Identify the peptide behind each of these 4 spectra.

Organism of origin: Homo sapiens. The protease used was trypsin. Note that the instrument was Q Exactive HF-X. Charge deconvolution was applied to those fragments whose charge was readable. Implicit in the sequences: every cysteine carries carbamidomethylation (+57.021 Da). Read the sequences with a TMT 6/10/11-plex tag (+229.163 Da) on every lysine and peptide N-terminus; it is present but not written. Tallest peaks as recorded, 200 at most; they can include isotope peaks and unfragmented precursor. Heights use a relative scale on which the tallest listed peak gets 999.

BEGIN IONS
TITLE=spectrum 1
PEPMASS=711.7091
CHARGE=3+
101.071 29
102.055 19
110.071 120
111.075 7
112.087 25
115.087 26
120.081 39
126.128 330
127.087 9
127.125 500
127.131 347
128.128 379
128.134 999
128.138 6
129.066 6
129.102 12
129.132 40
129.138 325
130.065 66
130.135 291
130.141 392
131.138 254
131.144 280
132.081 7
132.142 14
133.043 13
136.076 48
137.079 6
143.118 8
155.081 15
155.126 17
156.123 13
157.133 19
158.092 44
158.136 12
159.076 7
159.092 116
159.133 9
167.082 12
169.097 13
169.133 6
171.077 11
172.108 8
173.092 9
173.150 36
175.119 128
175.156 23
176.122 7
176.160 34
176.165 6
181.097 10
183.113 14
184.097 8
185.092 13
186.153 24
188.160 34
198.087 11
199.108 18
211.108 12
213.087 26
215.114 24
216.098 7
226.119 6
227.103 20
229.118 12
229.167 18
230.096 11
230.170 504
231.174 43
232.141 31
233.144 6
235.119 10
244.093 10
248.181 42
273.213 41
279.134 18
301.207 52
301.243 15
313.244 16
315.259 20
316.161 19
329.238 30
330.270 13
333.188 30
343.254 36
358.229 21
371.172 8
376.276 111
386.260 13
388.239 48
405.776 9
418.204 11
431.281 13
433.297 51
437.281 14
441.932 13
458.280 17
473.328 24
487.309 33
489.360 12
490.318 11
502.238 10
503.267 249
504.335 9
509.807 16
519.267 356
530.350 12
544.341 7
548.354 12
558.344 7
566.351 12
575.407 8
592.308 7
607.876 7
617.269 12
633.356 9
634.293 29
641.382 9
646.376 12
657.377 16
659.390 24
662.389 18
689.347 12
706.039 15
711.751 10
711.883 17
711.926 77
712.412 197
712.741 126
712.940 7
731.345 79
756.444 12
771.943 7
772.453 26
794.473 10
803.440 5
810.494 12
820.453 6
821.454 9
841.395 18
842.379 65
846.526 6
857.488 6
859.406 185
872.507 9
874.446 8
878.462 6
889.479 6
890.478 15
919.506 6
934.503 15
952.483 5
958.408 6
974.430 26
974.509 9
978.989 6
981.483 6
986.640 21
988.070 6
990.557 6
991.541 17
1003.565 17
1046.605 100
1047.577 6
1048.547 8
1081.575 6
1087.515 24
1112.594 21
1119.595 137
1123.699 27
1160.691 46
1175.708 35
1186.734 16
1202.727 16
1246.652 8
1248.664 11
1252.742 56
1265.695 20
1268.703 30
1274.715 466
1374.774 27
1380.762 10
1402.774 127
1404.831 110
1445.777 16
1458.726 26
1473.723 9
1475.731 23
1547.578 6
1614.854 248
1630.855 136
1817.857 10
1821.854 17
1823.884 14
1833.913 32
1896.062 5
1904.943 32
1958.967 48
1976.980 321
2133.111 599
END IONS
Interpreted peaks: 175.119 (y1), 232.141 (y2), 333.188 (y3), 519.267 (y4), 634.293 (y5), 731.345 (y6), 859.406 (y7), 974.430 (y8), 1087.515 (y9), 1630.855 (y11), 301.207 (b1), 388.239 (b2), 503.267 (b3), 689.347 (b4), 1046.605 (b5), 1274.715 (b7), 1402.774 (b8), 1614.854 (b10), 158.092 (y1-NH3), 215.114 (y2-NH3), 316.161 (y3-NH3), 502.238 (y4-NH3), 617.269 (y5-NH3), 841.395 (y7-H2O), 842.379 (y7-NH3), 273.213 (a1), 1374.774 (a8), 706.039 (parent-NH3(3+)), 2133.111 (parent), 159.076 (TG internal), 185.092 (PD-CO internal), 213.087 (PD internal), 216.098 (DQ-CO internal), 226.119 (QP internal), 229.118 (LD internal), 244.093 (DQ internal), 544.341 (WK internal), 772.453 (DWKL internal), 101.071 (immonium Q), 112.087 (immonium R-NH3), 159.092 (immonium W), 230.170 (whole tag), 126.128 (tag reporter), 127.125 (tag reporter), 127.131 (tag reporter), 128.128 (tag reporter), 128.134 (tag reporter), 128.138 (tag reporter), 129.132 (tag reporter), 129.138 (tag reporter), 130.135 (tag reporter), 130.141 (tag reporter), 131.138 (tag reporter), 131.144 (tag reporter), 132.142 (tag reporter 13C), 176.122 (y1 13C), 231.174 (whole tag 13C), 233.144 (y2 13C)
Match: ASDWKLDQPDWTGR
How sure: firm
Cleavages seen: 13 of 13
Organism: Homo sapiens
Measured neutral mass: 2132.105 Da

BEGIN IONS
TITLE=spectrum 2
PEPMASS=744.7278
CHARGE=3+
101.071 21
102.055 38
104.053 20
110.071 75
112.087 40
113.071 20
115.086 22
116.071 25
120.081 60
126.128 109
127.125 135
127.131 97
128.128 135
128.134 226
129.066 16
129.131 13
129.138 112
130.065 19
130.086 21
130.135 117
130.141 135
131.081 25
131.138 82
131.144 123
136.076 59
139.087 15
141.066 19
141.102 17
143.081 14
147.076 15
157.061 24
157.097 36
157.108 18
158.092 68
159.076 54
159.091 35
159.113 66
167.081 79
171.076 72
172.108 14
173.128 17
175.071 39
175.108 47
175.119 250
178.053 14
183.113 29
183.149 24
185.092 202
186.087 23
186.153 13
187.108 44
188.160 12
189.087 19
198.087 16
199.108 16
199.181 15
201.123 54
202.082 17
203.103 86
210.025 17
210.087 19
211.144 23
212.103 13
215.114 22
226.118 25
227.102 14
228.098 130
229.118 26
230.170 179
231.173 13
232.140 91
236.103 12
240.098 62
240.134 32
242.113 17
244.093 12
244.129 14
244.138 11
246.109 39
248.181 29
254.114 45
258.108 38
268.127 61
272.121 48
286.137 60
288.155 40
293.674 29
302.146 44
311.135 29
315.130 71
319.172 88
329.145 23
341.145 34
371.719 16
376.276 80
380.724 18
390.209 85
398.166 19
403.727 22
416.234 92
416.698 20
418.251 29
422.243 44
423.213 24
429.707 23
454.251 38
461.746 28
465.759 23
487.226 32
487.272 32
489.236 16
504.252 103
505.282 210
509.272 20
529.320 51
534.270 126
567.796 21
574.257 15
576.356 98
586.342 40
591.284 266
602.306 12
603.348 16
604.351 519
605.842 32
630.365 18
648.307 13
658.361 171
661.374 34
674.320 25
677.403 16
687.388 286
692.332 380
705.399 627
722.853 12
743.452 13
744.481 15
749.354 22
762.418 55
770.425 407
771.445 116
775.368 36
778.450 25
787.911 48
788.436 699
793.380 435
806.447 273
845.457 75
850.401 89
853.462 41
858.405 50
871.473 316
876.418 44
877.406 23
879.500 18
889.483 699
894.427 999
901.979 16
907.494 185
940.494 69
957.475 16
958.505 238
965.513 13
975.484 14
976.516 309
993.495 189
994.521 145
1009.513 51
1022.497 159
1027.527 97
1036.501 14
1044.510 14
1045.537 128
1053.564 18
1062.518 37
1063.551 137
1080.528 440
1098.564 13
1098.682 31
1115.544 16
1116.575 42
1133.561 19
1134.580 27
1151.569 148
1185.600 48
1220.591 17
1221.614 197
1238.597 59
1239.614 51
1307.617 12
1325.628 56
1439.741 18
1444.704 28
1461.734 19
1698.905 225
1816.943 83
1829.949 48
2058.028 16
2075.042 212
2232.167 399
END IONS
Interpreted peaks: 175.119 (y1), 534.270 (y4), 1022.497 (y8), 1461.734 (y11), 787.911 (y12(2+)), 1816.943 (y14), 416.234 (b2), 529.320 (b3), 658.361 (b4), 771.445 (b5), 605.842 (b8(2+)), 1698.905 (b12), 1829.949 (b13), 157.108 (y1-H2O), 158.092 (y1-NH3), 398.166 (y6-NH3(2+)), 1444.704 (y11-NH3), 722.853 (y11-NH3(2+)), 957.475 (y15-H2O(2+)), 630.365 (a4), 743.452 (a5), 2232.167 (parent), 102.055 (immonium E), 104.053 (immonium M), 112.087 (immonium R-NH3), 136.076 (immonium Y), 159.091 (immonium W), 230.170 (whole tag), 126.128 (tag reporter), 127.125 (tag reporter), 127.131 (tag reporter), 128.128 (tag reporter), 128.134 (tag reporter), 129.131 (tag reporter), 129.138 (tag reporter), 130.135 (tag reporter), 130.141 (tag reporter), 131.138 (tag reporter), 131.144 (tag reporter), 231.173 (whole tag 13C)
Match: ADLELPWRPLYDMVER
How sure: good
Cleavages seen: 8 of 15
Organism: Homo sapiens
Measured neutral mass: 2231.162 Da

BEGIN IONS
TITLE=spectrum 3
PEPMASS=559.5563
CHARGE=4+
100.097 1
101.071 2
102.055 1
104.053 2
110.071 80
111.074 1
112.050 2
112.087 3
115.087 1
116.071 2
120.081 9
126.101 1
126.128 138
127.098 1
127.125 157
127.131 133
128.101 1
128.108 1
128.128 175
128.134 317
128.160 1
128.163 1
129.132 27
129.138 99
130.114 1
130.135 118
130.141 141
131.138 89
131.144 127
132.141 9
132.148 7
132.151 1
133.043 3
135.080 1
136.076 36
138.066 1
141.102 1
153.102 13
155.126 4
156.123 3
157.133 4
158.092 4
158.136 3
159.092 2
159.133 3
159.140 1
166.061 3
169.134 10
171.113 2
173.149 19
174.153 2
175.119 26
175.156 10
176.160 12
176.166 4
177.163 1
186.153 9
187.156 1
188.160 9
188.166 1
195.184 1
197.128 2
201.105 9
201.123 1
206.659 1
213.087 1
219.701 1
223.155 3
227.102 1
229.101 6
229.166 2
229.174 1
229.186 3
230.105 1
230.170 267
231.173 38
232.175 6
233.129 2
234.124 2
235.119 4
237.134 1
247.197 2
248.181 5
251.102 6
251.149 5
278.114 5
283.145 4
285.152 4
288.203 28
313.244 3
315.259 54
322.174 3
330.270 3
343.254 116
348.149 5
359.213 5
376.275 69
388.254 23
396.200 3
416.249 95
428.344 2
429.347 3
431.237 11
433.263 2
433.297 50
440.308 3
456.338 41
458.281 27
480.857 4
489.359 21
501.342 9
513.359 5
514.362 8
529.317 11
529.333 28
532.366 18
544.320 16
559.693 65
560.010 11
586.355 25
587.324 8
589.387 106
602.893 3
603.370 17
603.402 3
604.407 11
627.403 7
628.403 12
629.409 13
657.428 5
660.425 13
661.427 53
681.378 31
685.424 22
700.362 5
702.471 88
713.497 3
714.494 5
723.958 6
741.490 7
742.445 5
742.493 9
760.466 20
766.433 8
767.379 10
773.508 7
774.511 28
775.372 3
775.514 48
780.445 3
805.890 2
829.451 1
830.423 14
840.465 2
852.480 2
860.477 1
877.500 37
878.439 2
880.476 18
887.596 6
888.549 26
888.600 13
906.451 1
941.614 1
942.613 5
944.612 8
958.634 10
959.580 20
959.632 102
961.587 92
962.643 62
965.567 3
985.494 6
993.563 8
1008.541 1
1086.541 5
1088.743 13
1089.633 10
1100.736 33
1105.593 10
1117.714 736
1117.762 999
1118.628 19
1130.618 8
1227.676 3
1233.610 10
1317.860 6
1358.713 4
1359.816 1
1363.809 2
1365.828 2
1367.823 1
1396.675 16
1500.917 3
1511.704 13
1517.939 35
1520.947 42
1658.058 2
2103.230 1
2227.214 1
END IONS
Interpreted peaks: 175.119 (y1), 431.237 (y3), 544.320 (y4), 681.378 (y5), 780.445 (y6), 877.500 (y7), 1008.541 (y8), 1105.593 (y9), 343.254 (b1), 440.308 (b2), 603.370 (b3), 766.433 (b4), 880.476 (b5), 993.563 (b6), 1130.618 (b7), 1227.676 (b8), 1358.713 (b9), 158.092 (y1-NH3), 860.477 (y7-NH3), 315.259 (a1), 852.480 (a5), 965.567 (a6), 101.071 (immonium Q), 104.053 (immonium M), 110.071 (immonium H), 112.087 (immonium R-NH3), 136.076 (immonium Y), 230.170 (whole tag), 126.128 (tag reporter), 127.125 (tag reporter), 127.131 (tag reporter), 128.128 (tag reporter), 128.134 (tag reporter), 129.132 (tag reporter), 129.138 (tag reporter), 130.135 (tag reporter), 130.141 (tag reporter), 131.138 (tag reporter), 131.144 (tag reporter), 111.074 (immonium H 13C), 132.141 (tag reporter 13C), 132.148 (tag reporter 13C), 231.173 (whole tag 13C), 232.175 (whole tag 13C2)
Match: IPYYNIHPMPVHLQQR
How sure: good
Cleavages seen: 14 of 15
Organism: Homo sapiens
Measured neutral mass: 2234.196 Da

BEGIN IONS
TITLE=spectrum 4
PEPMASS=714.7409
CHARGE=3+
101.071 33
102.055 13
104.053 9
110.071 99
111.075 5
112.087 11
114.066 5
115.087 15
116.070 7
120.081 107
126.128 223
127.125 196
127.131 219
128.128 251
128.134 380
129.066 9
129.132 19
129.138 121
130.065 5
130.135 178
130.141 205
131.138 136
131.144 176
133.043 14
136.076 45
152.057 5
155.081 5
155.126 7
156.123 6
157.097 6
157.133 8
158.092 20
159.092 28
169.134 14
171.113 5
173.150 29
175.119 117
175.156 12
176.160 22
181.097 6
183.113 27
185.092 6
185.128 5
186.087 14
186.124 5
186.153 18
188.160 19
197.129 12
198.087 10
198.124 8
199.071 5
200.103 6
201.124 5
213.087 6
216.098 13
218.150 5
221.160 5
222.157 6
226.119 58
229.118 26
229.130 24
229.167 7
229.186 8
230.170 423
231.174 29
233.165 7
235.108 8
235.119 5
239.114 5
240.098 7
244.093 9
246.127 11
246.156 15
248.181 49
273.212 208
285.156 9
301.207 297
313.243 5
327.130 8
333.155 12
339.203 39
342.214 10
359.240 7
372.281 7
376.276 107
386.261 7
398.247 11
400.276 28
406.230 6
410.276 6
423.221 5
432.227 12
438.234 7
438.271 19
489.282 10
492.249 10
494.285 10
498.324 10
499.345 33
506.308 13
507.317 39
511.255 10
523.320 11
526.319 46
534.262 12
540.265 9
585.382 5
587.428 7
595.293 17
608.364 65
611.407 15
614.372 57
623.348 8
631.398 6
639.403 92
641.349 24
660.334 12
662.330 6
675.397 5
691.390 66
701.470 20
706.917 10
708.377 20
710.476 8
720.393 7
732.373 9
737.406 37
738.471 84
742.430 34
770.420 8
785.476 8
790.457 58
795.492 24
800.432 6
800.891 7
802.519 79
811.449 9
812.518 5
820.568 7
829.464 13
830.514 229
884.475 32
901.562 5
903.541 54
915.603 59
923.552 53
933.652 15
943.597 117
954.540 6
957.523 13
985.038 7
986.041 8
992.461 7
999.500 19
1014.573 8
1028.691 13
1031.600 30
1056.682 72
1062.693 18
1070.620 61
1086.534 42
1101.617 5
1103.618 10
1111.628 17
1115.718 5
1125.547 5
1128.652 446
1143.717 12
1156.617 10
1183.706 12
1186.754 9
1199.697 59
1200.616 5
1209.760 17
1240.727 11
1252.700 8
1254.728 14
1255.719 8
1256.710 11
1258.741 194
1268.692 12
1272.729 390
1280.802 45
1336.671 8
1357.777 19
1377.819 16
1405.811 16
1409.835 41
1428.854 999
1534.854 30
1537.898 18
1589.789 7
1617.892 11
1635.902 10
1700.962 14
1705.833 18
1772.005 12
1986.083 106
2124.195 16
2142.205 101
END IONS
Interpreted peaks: 376.276 (y1), 507.317 (y2), 608.364 (y3), 737.406 (y4), 884.475 (y5), 999.500 (y6), 1086.534 (y7), 587.428 (b1), 701.470 (b2), 830.514 (b3), 943.597 (b4), 1056.682 (b5), 1143.717 (b6), 1258.741 (b7), 1405.811 (b8), 1534.854 (b9), 1635.902 (b10), 1240.727 (b7-H2O), 1617.892 (b10-H2O), 802.519 (a3), 915.603 (a4), 1028.691 (a5), 1115.718 (a6), 1377.819 (a8), 2142.205 (parent), 102.055 (immonium E), 104.053 (immonium M), 120.081 (immonium F), 230.170 (whole tag), 126.128 (tag reporter), 127.125 (tag reporter), 127.131 (tag reporter), 128.128 (tag reporter), 128.134 (tag reporter), 129.132 (tag reporter), 129.138 (tag reporter), 130.135 (tag reporter), 130.141 (tag reporter), 131.138 (tag reporter), 131.144 (tag reporter), 231.174 (whole tag 13C)
Match: KNEILSDFETMK
How sure: firm
Cleavages seen: 11 of 11
Organism: Homo sapiens
Measured neutral mass: 2141.201 Da